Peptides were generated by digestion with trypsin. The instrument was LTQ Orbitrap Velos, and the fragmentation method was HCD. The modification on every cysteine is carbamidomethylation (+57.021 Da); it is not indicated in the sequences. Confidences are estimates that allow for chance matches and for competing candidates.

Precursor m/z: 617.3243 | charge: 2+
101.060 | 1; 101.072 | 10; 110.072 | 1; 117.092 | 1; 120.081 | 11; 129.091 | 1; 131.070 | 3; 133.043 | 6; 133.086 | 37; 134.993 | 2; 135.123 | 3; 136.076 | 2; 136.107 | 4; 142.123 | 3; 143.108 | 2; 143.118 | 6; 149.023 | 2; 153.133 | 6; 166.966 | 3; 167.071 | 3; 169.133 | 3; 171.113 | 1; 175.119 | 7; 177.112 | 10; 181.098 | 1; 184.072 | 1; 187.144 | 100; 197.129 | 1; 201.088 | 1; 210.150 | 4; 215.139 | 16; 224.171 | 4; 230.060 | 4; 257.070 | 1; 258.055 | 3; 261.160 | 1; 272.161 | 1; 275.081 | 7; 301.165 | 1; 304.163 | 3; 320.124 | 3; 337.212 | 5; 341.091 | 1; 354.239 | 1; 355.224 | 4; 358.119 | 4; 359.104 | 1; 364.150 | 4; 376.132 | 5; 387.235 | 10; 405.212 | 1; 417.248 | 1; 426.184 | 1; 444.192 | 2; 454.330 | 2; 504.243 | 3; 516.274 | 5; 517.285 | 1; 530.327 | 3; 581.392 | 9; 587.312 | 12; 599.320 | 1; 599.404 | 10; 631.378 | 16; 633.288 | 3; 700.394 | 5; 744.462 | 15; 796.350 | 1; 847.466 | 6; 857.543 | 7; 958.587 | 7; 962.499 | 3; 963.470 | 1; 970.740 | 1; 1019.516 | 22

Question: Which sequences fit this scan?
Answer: TLGDFLAEYAK(+6.02) [99%]

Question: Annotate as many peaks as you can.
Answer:
120.081 Imm-F
135.123 y1-H2O
136.076 Imm-Y
136.107 y1-NH3
143.118 internal LG-CO
153.133 y1
171.113 internal LG
187.144 a2
197.129 b2-H2O
201.088 internal AE
215.139 b2
224.171 y2
261.160 internal FL
272.161 b3
320.124 internal GDF
364.150 internal AEY
387.235 y3
516.274 y4
587.312 y5
700.394 y6
847.466 y7
962.499 y8
1019.516 y9

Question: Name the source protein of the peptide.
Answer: Poly [ADP-ribose] polymerase (Parp1, Q921K2), residues 109 to 119.